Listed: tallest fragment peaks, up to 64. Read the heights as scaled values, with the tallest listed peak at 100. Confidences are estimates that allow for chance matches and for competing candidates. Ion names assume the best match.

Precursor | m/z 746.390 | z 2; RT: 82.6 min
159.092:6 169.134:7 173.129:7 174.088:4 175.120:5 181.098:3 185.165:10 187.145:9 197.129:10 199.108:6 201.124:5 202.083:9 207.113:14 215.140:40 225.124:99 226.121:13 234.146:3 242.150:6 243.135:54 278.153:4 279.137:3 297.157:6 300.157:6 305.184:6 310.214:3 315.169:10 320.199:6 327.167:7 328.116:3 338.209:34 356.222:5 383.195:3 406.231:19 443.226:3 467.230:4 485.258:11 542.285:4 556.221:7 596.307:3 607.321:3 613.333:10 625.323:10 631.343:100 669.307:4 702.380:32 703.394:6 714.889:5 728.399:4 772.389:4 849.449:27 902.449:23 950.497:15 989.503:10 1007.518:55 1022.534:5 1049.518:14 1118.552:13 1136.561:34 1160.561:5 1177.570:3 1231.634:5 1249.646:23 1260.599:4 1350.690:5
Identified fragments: 305.184 is y3 +GTK; 406.231 is y4 +T; 631.343 is y6 +PQ; 702.380 is y7 +A; 849.449 is y8 +F; 950.497 is y9 +T; 1007.518 is y10 +G; 1136.561 is y11 +E; 1249.646 is y12 +L; 625.323 is y12++; 1350.690 is y13 +T; 243.135 is b2 +(ac)-VT; 356.222 is b3 +L; 485.258 is b4 +E; 542.285 is b5 +G; 613.333 is y6-H2O; 989.503 is y10-H2O; 1118.552 is y11-H2O; 1231.634 is y12-H2O; 225.124 is b2-H2O; 338.209 is b3-H2O; 772.389 is b7-H2O; 215.140 is a2; 226.121 is internal PQ; 297.157 is internal APQ; 300.157 is internal LEG; 327.167 is internal PQT
Candidate peptides:
  (ac)-VTLEGTFAPQTGTK 85%
Mods: acetylation on the N-terminus
Monoisotopic mass: 1490.7617 Da
Cleavages seen: 10 of 13
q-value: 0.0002
Organism: Bombyx mori

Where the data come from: The sample was taken from Bombyx mori. Sample details: material: whole animal; time: pupa, day 3 post-pupation; stage: pupa. Cleavage enzyme: trypsin. Recorded with HCD fragmentation (instrument: Orbitrap Exploris 480).